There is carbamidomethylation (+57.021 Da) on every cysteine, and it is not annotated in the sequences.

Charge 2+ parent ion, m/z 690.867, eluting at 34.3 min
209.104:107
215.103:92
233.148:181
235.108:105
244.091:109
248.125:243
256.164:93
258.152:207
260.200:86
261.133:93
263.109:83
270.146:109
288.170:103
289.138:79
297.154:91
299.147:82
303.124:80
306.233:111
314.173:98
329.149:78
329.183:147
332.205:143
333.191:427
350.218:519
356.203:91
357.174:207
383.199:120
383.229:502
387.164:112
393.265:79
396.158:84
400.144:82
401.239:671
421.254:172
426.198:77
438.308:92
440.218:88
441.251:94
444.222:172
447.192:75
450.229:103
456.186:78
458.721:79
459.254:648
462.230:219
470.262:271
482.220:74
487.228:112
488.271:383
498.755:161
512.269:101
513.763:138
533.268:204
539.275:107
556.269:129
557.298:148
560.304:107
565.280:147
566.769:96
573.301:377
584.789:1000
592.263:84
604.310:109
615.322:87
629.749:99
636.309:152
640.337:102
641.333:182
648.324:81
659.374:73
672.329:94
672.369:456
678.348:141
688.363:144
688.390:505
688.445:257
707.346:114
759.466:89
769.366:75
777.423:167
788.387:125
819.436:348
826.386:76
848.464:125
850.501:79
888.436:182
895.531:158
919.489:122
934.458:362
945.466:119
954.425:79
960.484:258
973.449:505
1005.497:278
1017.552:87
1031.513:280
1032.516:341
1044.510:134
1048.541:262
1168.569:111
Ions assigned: y2 +WK at 333.191, y3 +E at 462.230, y4 +A at 533.268, y5 +A at 604.310, y8 +ENI at 960.484, y9 +A at 1031.513, y10 +H at 1168.569, y10++ at 584.789, y11++ +L at 641.333, b3 +VLH at 350.218, b4 +A at 421.254, b7 +ENI at 777.423, b8 +A at 848.464, b9 +A at 919.489, b10 +E at 1048.541, y3-H2O at 444.222, b3-H2O at 332.205, int(IAA) at 256.164, int(ENI) at 357.174, int(AEW) at 387.164, y9 iso1 at 1032.516
Best match: VLHAENIAAEWK (prob. 99%)
Modifications: none | Explained intensity: 29% | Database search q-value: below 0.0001 | Order taken from the database: E5-I7, W11-K12

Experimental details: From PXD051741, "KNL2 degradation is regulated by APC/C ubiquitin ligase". The sample analysed here came from Arabidopsis thaliana. Conditions of this sample: extract: IgG bead affinity purification, in-gel tryptic digest. Enzyme: trypsin. Instrument used: maXis.